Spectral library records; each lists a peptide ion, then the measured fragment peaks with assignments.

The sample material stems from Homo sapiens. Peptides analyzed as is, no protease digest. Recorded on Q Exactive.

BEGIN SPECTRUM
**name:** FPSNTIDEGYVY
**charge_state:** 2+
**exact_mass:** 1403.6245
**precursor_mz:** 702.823
MZ | rel. int. (%) | annotation
---: | ---: | ---:
120.079 | 14.6 | imm F
123.064 | 4.2 | 
129.102 | 4.4 | 
132.102 | 5.6 | 
136.062 | 6.9 | 
136.076 | 71.7 | imm Y
152.057 | 13.7 | 
165.055 | 11.6 | 
166.086 | 7.1 | 
169.134 | 6.8 | 
182.081 | 36.9 | y(1)
183.150 | 4.0 | 
197.129 | 10.2 | 
217.134 | 4.0 | a(2)
235.143 | 4.0 | 
249.161 | 7.0 | 
281.150 | 17.9 | y(2)
299.136 | 4.0 | int. PSN
309.155 | 11.1 | 
311.173 | 5.9 | 
326.183 | 24.1 | 
327.126 | 3.8 | 
345.136 | 7.6 | 
380.229 | 42.9 | 
382.173 | 8.5 | 
393.250 | 7.0 | 
400.186 | 4.4 | int. PSNT
408.224 | 100.0 | 
479.299 | 5.8 | 
487.229 | 3.9 | 
492.250 | 12.2 | 
492.324 | 4.7 | 
495.257 | 6.8 | 
497.223 | 6.6 | 
507.292 | 69.3 | 
538.257 | 5.6 | 
585.286 | 4.3 | 
587.320 | 7.0 | 
604.349 | 38.5 | 
611.268 | 4.1 | 
628.295 | 7.4 | int. PSNTID
660.337 | 7.1 | b(6)
673.260 | 10.1 | 
675.420 | 64.0 | 
686.380 | 10.7 | 
723.317 | 4.0 | 
746.331 | 5.0 | 
757.339 | 6.8 | 
775.363 | 9.6 | b(7)
786.345 | 18.2 | 
885.399 | 12.3 | 
904.404 | 7.2 | b(8)
943.425 | 8.2 | b(9)-H2O
944.400 | 14.8 | b(9)-NH3
961.425 | 32.6 | b(9)
995.442 | 10.7 | 
1008.491 | 5.8 | 
1016.508 | 9.1 | 
1078.483 | 6.6 | 
1079.468 | 6.9 | 
1096.494 | 14.9 | a(10)
1106.484 | 7.6 | b(10)-H2O
1107.470 | 7.7 | b(10)-NH3
1124.493 | 9.9 | b(10)
END SPECTRUM
Est. probability: 0.99

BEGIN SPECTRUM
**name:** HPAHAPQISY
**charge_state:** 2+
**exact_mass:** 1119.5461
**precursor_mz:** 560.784
MZ | rel. int. (%) | annotation
---: | ---: | ---:
120.079 | 14.1 | 
123.511 | 5.7 | 
123.519 | 3.5 | 
129.102 | 10.6 | 
136.061 | 3.9 | 
136.075 | 14.6 | imm Y
165.055 | 4.2 | 
174.066 | 13.5 | 
182.081 | 23.7 | y(1)
187.107 | 4.8 | 
201.123 | 4.2 | 
213.087 | 9.1 | 
217.134 | 3.7 | 
226.119 | 7.4 | 
226.156 | 3.6 | 
235.119 | 43.2 | b(2)
245.128 | 5.4 | 
257.630 | 3.8 | b(5)^2
269.113 | 22.4 | y(2)
280.141 | 3.6 | int. AHA
288.146 | 4.9 | b(3)-H2O
306.157 | 9.7 | b(3)
308.167 | 8.9 | 
314.669 | 6.8 | 
339.203 | 4.6 | int. PQI
353.694 | 3.9 | 
354.191 | 5.4 | 
356.187 | 20.8 | 
367.692 | 8.9 | 
384.127 | 3.9 | 
384.548 | 4.1 | 
401.220 | 8.4 | 
412.729 | 12.3 | 
426.232 | 4.9 | 
426.731 | 6.4 | b(8)^2
443.218 | 9.9 | b(4)
460.747 | 5.2 | 
469.741 | 4.2 | 
487.254 | 6.5 | 
487.789 | 8.8 | 
493.995 | 6.3 | 
494.075 | 9.9 | 
504.290 | 4.9 | 
505.251 | 5.1 | 
514.252 | 19.7 | b(5)
518.273 | 10.9 | 
581.409 | 5.6 | 
587.333 | 4.5 | 
597.312 | 5.1 | 
602.298 | 10.5 | 
615.327 | 26.4 | 
617.337 | 10.1 | 
715.386 | 8.3 | 
721.350 | 12.1 | b(7)-H2O
724.388 | 15.5 | 
739.366 | 100.0 | b(7)
752.380 | 73.5 | 
762.484 | 13.9 | 
773.377 | 5.5 | 
801.413 | 6.3 | 
885.442 | 27.5 | 
921.465 | 14.7 | b(9)-H2O
982.496 | 55.7 | 
1119.587 | 42.2 | 
END SPECTRUM
Est. probability: 0.99

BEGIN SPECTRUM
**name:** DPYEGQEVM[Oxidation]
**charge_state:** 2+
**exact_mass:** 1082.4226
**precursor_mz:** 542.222
MZ | rel. int. (%) | annotation
---: | ---: | ---:
120.078 | 32.6 | 
121.084 | 3.6 | 
123.254 | 3.5 | 
129.102 | 5.5 | 
136.062 | 5.6 | 
136.076 | 33.6 | imm Y
149.027 | 9.4 | 
152.057 | 5.5 | 
166.053 | 100.0 | y(1)
166.087 | 11.2 | 
182.081 | 6.0 | 
185.092 | 10.8 | a(2)
196.061 | 4.2 | 
201.124 | 9.9 | y(2)-CH4SO
209.091 | 4.1 | 
211.145 | 6.9 | 
213.088 | 6.5 | b(2)
217.134 | 5.8 | 
233.130 | 6.7 | int. PY-CO
237.124 | 7.9 | 
241.082 | 4.0 | 
245.128 | 4.7 | 
261.124 | 6.5 | int. PY
263.104 | 5.9 | 
265.121 | 20.3 | y(2)
293.115 | 4.7 | int. YE
297.117 | 5.6 | 
315.131 | 5.1 | int. EGQ
329.142 | 3.4 | 
344.164 | 3.3 | 
358.137 | 4.2 | b(3)-H2O
363.660 | 5.7 | 
367.161 | 3.4 | 
376.151 | 19.8 | b(3)
380.146 | 3.8 | 
390.166 | 10.9 | int. PYE
409.138 | 3.5 | 
425.146 | 3.8 | 
458.209 | 9.2 | 
460.182 | 5.3 | 
477.266 | 3.7 | 
485.601 | 3.4 | 
492.979 | 4.7 | 
493.055 | 5.6 | 
505.192 | 21.3 | b(4)
515.246 | 6.2 | y(5)-CH4SO
560.252 | 5.5 | 
562.215 | 15.1 | b(5)
579.244 | 10.3 | y(5)
593.255 | 4.8 | 
662.312 | 8.1 | 
689.328 | 4.7 | 
690.272 | 21.4 | b(6)
708.299 | 9.0 | 
726.317 | 23.5 | 
763.336 | 5.5 | 
785.342 | 5.9 | 
791.333 | 25.0 | 
802.296 | 5.7 | b(7)-NH3
807.358 | 5.0 | y(7)-CH4SO
819.317 | 51.1 | b(7)
904.426 | 5.0 | 
918.389 | 9.9 | b(8)
1065.567 | 15.9 | 
END SPECTRUM
Est. probability: 0.99